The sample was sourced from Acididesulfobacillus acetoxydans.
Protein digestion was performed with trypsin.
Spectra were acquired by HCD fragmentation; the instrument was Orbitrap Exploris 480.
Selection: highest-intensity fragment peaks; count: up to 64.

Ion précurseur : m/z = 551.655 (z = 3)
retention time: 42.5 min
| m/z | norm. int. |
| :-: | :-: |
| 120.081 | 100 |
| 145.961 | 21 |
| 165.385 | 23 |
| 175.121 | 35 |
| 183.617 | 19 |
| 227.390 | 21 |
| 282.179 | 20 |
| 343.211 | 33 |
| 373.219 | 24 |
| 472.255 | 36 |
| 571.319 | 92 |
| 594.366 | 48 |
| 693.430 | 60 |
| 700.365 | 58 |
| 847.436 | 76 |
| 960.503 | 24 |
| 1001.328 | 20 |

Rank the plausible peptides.
QLAPAIVLFEVEAPR
Confidence: 0.99

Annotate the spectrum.
120.081 = imm F, 175.121 = y1, 343.211 = y3, 472.255 = y4, 571.319 = y5, 594.366 = b6, 693.430 = b7, 700.365 = y6, 847.436 = y7